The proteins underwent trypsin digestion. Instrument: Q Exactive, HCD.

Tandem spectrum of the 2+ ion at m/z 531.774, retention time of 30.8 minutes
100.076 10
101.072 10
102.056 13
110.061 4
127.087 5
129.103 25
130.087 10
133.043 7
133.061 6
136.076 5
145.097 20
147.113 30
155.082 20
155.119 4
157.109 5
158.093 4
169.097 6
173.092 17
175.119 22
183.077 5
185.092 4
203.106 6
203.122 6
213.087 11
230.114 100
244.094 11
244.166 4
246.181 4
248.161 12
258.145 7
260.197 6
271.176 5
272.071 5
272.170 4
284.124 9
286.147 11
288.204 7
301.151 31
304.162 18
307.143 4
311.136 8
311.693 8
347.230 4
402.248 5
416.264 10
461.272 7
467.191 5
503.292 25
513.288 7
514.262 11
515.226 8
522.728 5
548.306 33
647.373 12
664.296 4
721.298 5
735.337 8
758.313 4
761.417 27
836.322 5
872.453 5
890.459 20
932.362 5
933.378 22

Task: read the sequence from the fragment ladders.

The precursor appears at m/z 531.774 with charge 2+; its neutral mass is 1061.533 Da.

y ions read from the C-terminal end; the starting point is water plus a proton (19.018):
y1 147.113: +128.095 = K
y2 248.161: +101.048 = T
y3 347.230: +99.069 = V
y4 461.272: +114.042 = N
y5 548.306: +87.034 = S
y6 647.373: +99.067 = V
y7 761.417: +114.044 = N
y8 890.459: +129.042 = E
Subtracting the last y ion from MH+: 172.08 = tentatively A + T, order unknown

So far the sequence reads <gap 172.08>ENVSNVTK, with masses in place of the unread parts.

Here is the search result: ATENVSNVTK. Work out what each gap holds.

The gap of 172.08 is AT, calculated 172.085.
Its calculated mass is 1061.535 Da, and the precursor gives 1061.533.

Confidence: very high
Peak labels: 147.11 y1, 248.16 y2, 347.23 y3, 461.27 y4, 548.31 y5, 647.37 y6, 761.42 y7, 890.46 y8, 173.09 b2, 129.10 y1-H2O, 130.09 y1-NH3, 872.45 y8-H2O, 155.08 b2-H2O, 284.12 b3-H2O, 145.10 a2, 301.15 int NVS, 102.06 E immonium